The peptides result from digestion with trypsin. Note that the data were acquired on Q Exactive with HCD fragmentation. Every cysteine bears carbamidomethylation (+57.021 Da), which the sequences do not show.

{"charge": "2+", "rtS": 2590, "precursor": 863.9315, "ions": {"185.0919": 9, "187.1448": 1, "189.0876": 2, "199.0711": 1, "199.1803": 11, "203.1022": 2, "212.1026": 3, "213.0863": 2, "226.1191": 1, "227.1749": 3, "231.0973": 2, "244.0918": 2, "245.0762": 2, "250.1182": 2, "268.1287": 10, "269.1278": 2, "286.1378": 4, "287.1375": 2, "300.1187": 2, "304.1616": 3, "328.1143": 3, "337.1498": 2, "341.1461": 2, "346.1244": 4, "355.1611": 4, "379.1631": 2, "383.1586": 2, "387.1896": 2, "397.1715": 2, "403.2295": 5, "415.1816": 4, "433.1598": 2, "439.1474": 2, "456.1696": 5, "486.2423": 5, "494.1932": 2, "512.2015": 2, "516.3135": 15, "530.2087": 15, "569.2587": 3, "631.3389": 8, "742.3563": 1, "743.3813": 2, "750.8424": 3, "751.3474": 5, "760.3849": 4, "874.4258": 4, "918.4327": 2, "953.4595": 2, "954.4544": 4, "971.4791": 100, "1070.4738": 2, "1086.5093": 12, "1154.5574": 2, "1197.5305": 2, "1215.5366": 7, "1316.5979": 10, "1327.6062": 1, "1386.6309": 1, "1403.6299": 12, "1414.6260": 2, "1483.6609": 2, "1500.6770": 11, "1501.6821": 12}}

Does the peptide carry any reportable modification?
No, none to report.

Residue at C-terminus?
It is arginine (R).

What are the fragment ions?
304.1616 = y(2) +ER; 403.2295 = y(3) +V; 516.3135 = y(4) +I; 631.3389 = y(5) +D; 760.3849 = y(6) +E; 874.4258 = y(7) +N; 971.4791 = y(8) +P; 486.2423 = y(8) 2+; 1086.5093 = y(9) +D; 1215.5366 = y(10) +E; 1316.5979 = y(11) +T; 1403.6299 = y(12) +S; 1500.6770 = y(13) +P; 750.8424 = y(13) 2+; 227.1749 = b(2) +II; 287.1375 = y(2)-NH3; 953.4595 = y(8)-H2O; 954.4544 = y(8)-NH3; 1197.5305 = y(10)-H2O; 1483.6609 = y(13)-NH3; 199.1803 = a(2); 185.0919 = internal PS; 189.0876 = internal ST; 203.1022 = internal TE-CO; 212.1026 = internal PN; 213.0863 = internal DP; 231.0973 = internal TE; 244.0918 = internal NE; 245.0762 = internal ED; 268.1287 = internal PST-H2O; 286.1378 = internal PST; 328.1143 = internal TED-H2O; 341.1461 = internal PNE; 346.1244 = internal TED; 415.1816 = internal PSTE; 456.1696 = internal EDPN; 530.2087 = internal PSTED; 569.2587 = internal PNEDI; 1501.6821 = y(13) iso1

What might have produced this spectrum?
IIPSTEDPNEDIVER
Probability: 0.99

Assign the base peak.
The m/z 971.4791 peak is y(8), meaning the last 8 residues (PNEDIVER), charge 1+.

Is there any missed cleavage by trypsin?
Zero missed sites.